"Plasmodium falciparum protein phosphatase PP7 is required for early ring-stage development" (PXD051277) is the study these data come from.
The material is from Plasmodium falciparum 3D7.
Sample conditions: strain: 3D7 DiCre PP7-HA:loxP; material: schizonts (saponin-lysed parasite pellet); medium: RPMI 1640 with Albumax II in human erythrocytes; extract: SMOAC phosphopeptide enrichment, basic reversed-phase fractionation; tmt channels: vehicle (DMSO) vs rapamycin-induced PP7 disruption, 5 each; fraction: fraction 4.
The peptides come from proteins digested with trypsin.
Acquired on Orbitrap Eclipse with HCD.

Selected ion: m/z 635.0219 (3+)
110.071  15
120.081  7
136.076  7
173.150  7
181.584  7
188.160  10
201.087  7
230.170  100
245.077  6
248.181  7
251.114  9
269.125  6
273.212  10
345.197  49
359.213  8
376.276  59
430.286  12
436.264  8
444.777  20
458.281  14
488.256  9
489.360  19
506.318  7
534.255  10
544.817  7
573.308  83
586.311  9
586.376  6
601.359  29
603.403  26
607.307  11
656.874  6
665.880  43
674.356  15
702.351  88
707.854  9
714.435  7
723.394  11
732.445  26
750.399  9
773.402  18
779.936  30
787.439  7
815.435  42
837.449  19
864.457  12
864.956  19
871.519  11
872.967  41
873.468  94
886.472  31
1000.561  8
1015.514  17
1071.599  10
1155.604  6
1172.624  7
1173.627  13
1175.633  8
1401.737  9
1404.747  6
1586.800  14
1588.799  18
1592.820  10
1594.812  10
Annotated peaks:
- 376.276: y(1) +K(+229.16)
- 489.360: y(2) +L
- 603.403: y(3) +N
- 732.445: y(4) +E
- 444.777: y(5)(2+) +R
- 544.817: y(7)(2+) +AE
- 601.359: y(8)(2+) +L
- 665.880: y(9)(2+) +E
- 723.394: y(10)(2+) +D
- 779.936: y(11)(2+) +I
- 345.197: b(1) +(+229.16)-D
- 458.281: b(2) +I
- 573.308: b(3) +D
- 702.351: b(4) +E
- 815.435: b(5) +L
- 886.472: b(6) +A
- 1015.514: b(7) +E
- 586.311: b(8)(2+) +R
- 707.854: b(10)(2+) +EN
- 586.376: y(3)-NH3
- 714.435: y(4)-H2O
- 871.519: y(5)-NH3
- 436.264: y(5)-NH3(2+)
- 1000.561: y(6)-NH3
- 1071.599: y(7)-NH3
- 656.874: y(9)-H2O(2+)
- 430.286: a(2)
- 674.356: a(4)
- 787.439: a(5)
- 201.087: internal-AE
- 245.077: internal-DE
- 230.170: whole tag
Best match: (+229.16)-DIDELAERENLK(+229.16)
Match confidence: confident
Formula: C76[13C]8H141N19[15N]2O28; Monoisotopic mass: 1902.0464 Da; Mass error: -1.3 ppm; Share of listed intensity explained: 65%; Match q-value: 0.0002; Observed mass: 1902.044 Da